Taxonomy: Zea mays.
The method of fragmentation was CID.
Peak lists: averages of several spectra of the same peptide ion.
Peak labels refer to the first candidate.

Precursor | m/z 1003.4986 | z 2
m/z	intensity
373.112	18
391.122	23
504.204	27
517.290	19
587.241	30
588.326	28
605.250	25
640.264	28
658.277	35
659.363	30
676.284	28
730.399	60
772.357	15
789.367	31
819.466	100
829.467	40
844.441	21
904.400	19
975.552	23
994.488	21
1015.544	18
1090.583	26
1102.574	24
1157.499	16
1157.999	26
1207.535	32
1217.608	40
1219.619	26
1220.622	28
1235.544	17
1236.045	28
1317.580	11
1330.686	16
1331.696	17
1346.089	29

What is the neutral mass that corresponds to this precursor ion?
2004.983 Da; that is (m/z − 1.00728) times 2.

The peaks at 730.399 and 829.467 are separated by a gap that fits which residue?
gap=99.068; residue=valine (V); residue mass=99.068

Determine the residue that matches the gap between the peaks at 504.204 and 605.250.
A gap of 101.046 fits threonine (T), residue mass 101.048.

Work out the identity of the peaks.
y4	517.29
y5	588.33
y6	659.36
y7	730.40
y8	829.47
y9	1015.54
y10	1102.57
y11	1217.61
y12	1330.69
b3	391.12
b4	504.20
b5	605.25
b6	676.28
b7	789.37
b8	904.40
b3-H2O	373.11
b5-H2O	587.24
b6-H2O	658.28
precursor-H2O++	994.49
y12 13C	1331.70

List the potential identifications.
EC[Carbamidomethyl]TLTALDSWVAAAQLEK, probability 0.99

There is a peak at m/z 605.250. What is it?
The peak at m/z 605.250 comes from b5, that is, the first 5 residues (ECTLT), charge 1+.

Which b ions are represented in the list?
b3, b4, b5, b6, b7 and b8.

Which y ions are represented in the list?
y4, y5, y6, y7, y8, y9, y10, y11 and y12.